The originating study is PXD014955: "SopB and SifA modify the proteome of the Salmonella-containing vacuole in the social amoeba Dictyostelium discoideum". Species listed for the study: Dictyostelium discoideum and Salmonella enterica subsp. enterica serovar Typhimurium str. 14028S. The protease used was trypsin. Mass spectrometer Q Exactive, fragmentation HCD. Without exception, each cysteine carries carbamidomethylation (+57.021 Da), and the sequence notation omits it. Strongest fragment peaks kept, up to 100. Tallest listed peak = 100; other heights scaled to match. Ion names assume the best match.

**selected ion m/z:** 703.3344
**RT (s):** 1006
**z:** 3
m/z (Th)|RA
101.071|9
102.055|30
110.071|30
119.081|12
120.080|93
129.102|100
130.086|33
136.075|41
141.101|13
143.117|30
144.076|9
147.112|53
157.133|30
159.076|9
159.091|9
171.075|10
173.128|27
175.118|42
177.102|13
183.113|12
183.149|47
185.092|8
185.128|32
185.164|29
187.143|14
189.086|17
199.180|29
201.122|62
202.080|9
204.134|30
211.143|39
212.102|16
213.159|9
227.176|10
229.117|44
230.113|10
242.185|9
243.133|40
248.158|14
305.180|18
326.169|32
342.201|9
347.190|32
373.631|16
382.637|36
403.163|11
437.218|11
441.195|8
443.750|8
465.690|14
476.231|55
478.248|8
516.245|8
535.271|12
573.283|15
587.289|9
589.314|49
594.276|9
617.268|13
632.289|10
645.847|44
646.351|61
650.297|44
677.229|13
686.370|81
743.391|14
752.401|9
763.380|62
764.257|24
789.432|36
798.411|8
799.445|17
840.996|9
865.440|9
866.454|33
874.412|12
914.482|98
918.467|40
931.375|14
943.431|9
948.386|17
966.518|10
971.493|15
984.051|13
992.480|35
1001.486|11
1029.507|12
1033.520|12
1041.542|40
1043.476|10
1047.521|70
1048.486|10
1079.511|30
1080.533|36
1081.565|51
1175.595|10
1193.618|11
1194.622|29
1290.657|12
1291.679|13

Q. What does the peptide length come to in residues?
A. 19 residues in total.

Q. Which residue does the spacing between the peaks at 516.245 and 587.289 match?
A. A difference of 71.044 is observed; it matches alanine (A), residue mass 71.037.

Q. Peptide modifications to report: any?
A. Yes, this peptide carries oxidation on M5.

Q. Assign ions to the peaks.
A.
ion	m/z
immonium E	102.055
y1-H2O	129.102
y1-NH3	130.086
y1	147.112
a2	157.133
b2	185.128
y3	347.190
y4	476.231
b5	516.245
b6	587.289
y5	589.314
y7	789.432
y8	918.467
b9-NH3	931.375
b9	948.386
y9-H2O	1029.507
b10-H2O	1043.476
y9	1047.521

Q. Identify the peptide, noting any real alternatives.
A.
  IAPSM(+15.99)ACNSLEESLIEAEK, 99%

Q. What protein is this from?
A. Multifunctional protein pyr1-3 (pyr1-3, P20054, Dictyostelium discoideum), residues 540 to 558.

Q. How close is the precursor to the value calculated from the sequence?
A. The m/z calculates to 703.3344, so the error is 0.0 ppm.